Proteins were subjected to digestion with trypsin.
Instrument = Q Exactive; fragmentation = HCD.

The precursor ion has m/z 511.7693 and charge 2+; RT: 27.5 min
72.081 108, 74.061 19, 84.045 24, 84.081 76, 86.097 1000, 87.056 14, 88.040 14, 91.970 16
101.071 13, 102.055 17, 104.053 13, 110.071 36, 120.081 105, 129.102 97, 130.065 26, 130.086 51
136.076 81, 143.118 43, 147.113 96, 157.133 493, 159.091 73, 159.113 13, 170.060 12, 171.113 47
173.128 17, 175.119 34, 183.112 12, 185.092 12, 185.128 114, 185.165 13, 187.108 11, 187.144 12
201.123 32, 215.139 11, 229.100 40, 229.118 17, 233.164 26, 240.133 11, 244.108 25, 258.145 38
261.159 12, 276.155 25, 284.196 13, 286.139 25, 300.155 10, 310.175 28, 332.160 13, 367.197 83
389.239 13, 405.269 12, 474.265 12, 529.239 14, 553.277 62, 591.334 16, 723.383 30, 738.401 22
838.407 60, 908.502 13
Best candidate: ALDGIWGYK (99%)
Theoretical neutral mass: 1021.5233 Da
Share of listed intensity explained: 76%
Bonds covered: 6 of 8
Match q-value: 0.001
Observed mass: 1021.524 Da
Fragment ions: 86.097 is imm(L/I); 157.133 is a2; 185.128 is b2; 129.102 is y1-H2O; 147.113 is y1; 367.197 is y3; 136.076 is imm(Y); 84.081 is imm(K-NH3); 159.091 is imm(W); 553.277 is y4; 838.407 is y7; 130.086 is y1-NH3; 171.113 is int. GI; 143.118 is int. GI-CO; 201.123 is int. LD-CO; 723.383 is y6; 310.175 is y2; 244.108 is int. WG; 286.139 is int. LDG; 229.118 is int. LD; 88.040 is imm(D); 300.155 is b3